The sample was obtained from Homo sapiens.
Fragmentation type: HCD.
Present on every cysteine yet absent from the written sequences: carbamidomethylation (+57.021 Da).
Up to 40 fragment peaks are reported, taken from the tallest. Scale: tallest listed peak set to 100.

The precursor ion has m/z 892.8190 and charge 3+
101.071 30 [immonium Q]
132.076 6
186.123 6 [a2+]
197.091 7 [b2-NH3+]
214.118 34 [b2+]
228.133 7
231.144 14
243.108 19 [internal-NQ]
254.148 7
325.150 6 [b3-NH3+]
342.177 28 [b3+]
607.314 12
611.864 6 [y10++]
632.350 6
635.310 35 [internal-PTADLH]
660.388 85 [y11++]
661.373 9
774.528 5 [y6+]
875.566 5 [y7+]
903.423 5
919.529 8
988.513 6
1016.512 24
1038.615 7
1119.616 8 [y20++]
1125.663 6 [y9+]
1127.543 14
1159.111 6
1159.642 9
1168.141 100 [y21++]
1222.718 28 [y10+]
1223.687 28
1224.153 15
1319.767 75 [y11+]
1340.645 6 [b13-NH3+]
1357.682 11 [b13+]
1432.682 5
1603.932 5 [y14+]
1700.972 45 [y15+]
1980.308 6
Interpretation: VNQPTADLHPNGLPPSYTIILLFR
ID confidence: 99%
Also possible: none found
PTMs: none; Elemental formula: C124H194N32O34; Theoretical neutral mass: 2675.4435 Da; Protein match: Collagen alpha-1(XII) chain (COL12A1, Q99715); Protein positions: 2561-2584; Observed mass: 2675.435 Da; Order not fixed by the main ion series: V1-N2, T5-H9, N11-L13, S16-Y17, I19-R24